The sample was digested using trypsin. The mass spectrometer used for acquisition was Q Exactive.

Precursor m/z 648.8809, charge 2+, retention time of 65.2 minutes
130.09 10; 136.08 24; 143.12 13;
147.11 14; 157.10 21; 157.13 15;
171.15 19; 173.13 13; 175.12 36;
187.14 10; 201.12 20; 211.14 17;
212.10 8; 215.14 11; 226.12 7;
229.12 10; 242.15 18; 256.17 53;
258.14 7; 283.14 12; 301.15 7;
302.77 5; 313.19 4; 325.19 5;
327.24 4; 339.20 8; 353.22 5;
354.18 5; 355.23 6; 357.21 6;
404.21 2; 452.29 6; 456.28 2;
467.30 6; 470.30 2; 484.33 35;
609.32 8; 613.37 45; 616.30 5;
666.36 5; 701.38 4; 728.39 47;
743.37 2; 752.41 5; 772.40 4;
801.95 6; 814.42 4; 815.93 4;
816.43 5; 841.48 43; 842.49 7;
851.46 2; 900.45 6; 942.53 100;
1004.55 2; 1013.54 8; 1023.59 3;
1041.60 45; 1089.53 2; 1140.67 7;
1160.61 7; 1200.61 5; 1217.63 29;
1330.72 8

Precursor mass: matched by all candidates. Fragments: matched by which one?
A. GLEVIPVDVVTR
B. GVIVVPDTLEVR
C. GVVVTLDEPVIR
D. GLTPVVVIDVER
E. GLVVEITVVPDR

Option C: GVVVTLDEPVIR. Matched b and y ions per candidate: 1 for A, 4 for B, 12 for C, 1 for D and 1 for E.

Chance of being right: 99%
Labelled peaks:
175.12,y1
484.33,y4
613.37,y5
728.39,y6
841.48,y7
942.53,y8
1041.60,y9
1140.67,y10
157.10,b2
256.17,b3
355.23,b4
456.28,b5
467.30,y4-NH3
1023.59,y9-H2O
327.24,a4
173.13,int. VT-CO
187.14,int. TL-CO
201.12,int. VT
215.14,int. TL
229.12,int. LD